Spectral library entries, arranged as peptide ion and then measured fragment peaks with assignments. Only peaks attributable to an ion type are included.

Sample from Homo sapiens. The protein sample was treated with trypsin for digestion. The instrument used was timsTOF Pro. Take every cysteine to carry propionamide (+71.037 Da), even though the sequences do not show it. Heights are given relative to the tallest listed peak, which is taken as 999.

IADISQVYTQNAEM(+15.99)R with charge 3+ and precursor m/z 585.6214
[
300.156 Th / 371 <b3>
322.154 Th / 138 <y2>
385.247 Th / 131 <a4>
387.197 Th / 249 <y3-CH4SO>
413.243 Th / 148 <b4>
451.199 Th / 274 <y3>
458.237 Th / 331 <y4-CH4SO>
500.277 Th / 132 <b5>
522.234 Th / 327 <y4>
572.282 Th / 528 <y5-CH4SO>
610.323 Th / 212 <b6-H2O>
628.333 Th / 313 <b6>
636.278 Th / 788 <y5>
700.338 Th / 642 <y6-CH4SO>
727.396 Th / 243 <b7>
747.313 Th / 263 <y6-NH3>
764.338 Th / 999 <y6>
801.389 Th / 544 <y7-CH4SO>
848.360 Th / 162 <y7-NH3>
865.381 Th / 861 <y7>
964.446 Th / 211 <y8-CH4SO>
1010.431 Th / 159 <y8-H2O>
1011.426 Th / 264 <y8-NH3>
1028.446 Th / 332 <y8>
]
Match confidence: 99%

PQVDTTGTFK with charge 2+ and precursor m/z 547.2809
[
440.211 Th / 242 <b4>
452.253 Th / 371 <y4>
538.768 Th / 261 <prec-NH3^2>
553.297 Th / 476 <y5>
654.345 Th / 369 <y6>
769.376 Th / 999 <y7>
850.415 Th / 170 <y8-H2O>
868.440 Th / 761 <y8>
979.474 Th / 184 <y9-NH3>
996.496 Th / 440 <y9>
]
Match confidence: 99%